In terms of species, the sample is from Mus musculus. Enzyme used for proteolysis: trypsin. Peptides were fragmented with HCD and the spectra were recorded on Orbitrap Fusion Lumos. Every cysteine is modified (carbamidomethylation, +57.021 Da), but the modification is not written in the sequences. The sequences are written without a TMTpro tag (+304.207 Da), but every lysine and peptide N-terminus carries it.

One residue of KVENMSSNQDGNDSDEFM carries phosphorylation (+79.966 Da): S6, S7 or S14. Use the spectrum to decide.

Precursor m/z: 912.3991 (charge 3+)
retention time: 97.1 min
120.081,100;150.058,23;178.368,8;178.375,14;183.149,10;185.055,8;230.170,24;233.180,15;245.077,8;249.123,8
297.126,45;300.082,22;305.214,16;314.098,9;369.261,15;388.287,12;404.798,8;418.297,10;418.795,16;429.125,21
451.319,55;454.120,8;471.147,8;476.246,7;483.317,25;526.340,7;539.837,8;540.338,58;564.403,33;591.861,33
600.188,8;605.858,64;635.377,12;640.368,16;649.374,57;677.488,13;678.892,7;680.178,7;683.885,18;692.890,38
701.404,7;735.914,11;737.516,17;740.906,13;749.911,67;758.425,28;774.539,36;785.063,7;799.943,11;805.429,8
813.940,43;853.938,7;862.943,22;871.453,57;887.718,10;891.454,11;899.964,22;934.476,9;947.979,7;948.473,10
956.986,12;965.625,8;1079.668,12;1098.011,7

When tested against b8^2+ at 749.911, b9^2+ at 813.940 and b10^2+ at 871.453, the placement at S14 holds and the placement at S7 does not. Evidence: b6^2+ at 649.374, b8^2+ at 749.911 and b10^2+ at 871.453. Fits S14. Does not fit S6. Assigned site S14: KVENMSSNQDGNDS[Phospho]DEFM.

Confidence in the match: secure, 99%
Assigned peaks:
120.08: imm F
749.91: b8^2+
605.86: b5^2+
540.34: b4^2+
649.37: b6^2+
871.45: b10^2+
297.13: y2
813.94: b9^2+
692.89: b7^2+
483.32: b3^2+
150.06: y1
899.96: b11^2+
862.94: b10-NH3^2+
683.89: b7-H2O^2+
737.52: b1
305.21: whole tag
640.37: b6-H2O^2+
418.80: b2^2+
369.26: b1^2+
740.91: b8-H2O^2+
956.99: b12^2+
1079.67: b4
891.45: b11-NH3^2+
948.47: b12-NH3^2+
965.63: b3
805.43: b9-NH3^2+
245.08: DE internal
947.98: b12-H2O^2+